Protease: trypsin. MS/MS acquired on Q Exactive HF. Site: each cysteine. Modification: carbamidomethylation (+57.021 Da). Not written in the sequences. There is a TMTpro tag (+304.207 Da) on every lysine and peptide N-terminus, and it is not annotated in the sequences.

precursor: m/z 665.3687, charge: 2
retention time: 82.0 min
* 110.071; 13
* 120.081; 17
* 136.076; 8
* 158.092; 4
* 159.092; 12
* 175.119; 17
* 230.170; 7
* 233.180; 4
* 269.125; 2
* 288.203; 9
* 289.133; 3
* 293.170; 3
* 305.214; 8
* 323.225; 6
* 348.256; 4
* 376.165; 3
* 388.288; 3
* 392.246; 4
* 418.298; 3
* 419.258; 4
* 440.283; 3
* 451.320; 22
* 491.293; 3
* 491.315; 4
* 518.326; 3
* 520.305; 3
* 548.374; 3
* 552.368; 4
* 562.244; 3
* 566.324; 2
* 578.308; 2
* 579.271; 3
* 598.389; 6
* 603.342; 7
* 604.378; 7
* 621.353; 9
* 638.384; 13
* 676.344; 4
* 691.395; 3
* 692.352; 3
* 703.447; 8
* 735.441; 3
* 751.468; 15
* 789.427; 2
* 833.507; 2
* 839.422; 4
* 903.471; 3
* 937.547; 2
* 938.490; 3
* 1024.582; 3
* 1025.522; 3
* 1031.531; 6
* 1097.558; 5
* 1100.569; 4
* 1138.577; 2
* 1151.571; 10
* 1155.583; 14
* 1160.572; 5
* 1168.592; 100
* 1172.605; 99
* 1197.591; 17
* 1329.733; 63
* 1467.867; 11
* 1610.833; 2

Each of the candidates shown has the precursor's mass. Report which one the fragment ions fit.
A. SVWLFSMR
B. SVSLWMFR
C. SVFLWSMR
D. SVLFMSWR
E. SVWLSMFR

Option C. b and y ions with a match: 7 for A, 5 for B, 11 for C, 7 for D and 5 for E.

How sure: 0.99
Interpreted peaks:
175.119	y1 +R
579.271	y4 +WSM
692.352	y5 +L
839.422	y6 +F
938.490	y7 +V
392.246	b1 +S
491.315	b2 +V
638.384	b3 +F
751.468	b4 +L
937.547	b5 +W
1024.582	b6 +S
158.092	y1-NH3
289.133	y2-NH3
376.165	y3-NH3
562.244	y4-NH3
1329.733	precursor
120.081	imm(F)
159.092	imm(W)
305.214	tag ion